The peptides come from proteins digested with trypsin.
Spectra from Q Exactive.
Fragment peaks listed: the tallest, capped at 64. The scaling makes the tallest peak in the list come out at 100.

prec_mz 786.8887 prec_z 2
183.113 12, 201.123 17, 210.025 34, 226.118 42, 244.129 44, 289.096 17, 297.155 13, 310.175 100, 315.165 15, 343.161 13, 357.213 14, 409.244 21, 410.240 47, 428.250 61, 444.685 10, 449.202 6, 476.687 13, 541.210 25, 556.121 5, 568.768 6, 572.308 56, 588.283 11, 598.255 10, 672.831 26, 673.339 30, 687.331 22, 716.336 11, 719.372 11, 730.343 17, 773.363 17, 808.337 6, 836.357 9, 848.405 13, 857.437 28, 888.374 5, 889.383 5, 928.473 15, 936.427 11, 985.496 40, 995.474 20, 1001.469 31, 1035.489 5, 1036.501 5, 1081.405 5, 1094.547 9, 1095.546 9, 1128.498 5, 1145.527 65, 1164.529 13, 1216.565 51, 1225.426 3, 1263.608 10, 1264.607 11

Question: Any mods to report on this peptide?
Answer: Yes, carbamidomethylation on C5.

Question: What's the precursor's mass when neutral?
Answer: 1571.763 Da. Working: subtract the proton mass 1.00728 from the m/z, then multiply by 2.

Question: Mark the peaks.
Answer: a2 (201.123), internal DK (244.129), internal AC[+57.0215]G (289.096), y2 (310.175), internal DKA (315.165), b3 (357.213), y3 (409.244), b4-H2O (410.240), b4 (428.250), internal GLDY (449.202), y4 (572.308), b5 (588.283), y12(2+) (672.831), y12(2+) 13C (673.339), y5 (687.331), b7 (716.336), y13(2+) (730.343), b8 (773.363), y7 (857.437), y8 (928.473), y9 (985.496), b10 (1001.469), y10-NH3 (1128.498), y10 (1145.527), b11 (1164.529), y11 (1216.565), b12 (1263.608), b12 13C (1264.607)

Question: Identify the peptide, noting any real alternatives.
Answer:
1. IDKAC[+57.0215]GAGLDYVYK - 99%

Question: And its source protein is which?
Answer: Complement C3 (LOC106595495, A0A1S3QRL5), residues 1530 to 1543; number of other genes with the same peptide: 2.